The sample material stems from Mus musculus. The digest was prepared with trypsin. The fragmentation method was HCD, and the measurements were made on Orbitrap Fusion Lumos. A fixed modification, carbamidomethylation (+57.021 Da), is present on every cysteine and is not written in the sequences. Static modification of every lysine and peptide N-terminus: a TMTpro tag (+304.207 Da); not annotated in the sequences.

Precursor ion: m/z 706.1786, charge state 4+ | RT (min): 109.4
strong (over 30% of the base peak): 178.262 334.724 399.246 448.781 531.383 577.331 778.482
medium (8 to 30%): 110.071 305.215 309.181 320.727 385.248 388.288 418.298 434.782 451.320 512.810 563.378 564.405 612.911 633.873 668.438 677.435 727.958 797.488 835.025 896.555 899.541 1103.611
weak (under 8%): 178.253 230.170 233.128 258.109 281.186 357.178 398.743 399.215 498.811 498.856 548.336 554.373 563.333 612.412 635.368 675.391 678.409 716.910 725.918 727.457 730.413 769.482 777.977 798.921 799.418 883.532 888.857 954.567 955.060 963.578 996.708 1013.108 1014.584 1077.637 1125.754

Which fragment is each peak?
110.071	H immonium
258.109	int QE
305.215	cleaved tag
334.724	b3^2
357.178	int EVQ
399.246	b4^2
418.298	b1
448.781	b5^2
451.320	y1
498.856	y3^2
512.810	b6^2
531.383	b2
554.373	y4-H2O^2
563.378	y4^2
564.405	y2
577.331	b7^2
612.911	y5^2
633.873	b8^2
668.438	b3
675.391	b9-H2O^2
677.435	y6^2
725.918	b10-H2O^2
727.958	y7^2
769.482	y8-H2O^2
778.482	y8^2
797.488	b4
835.025	y9^2
896.555	b5
899.541	y10^2
954.567	y11-H2O^2
955.060	y11-NH3^2
963.578	y11^2
996.708	y3
1013.108	y12^2
1077.637	y13^2
1125.754	y4

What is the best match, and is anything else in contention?
LLHEVQELTTEVEKIK
Confidence: almost certain, 99%
Other candidates: -

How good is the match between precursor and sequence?
The error is +2.5 ppm relative to the theoretical m/z of 706.1768.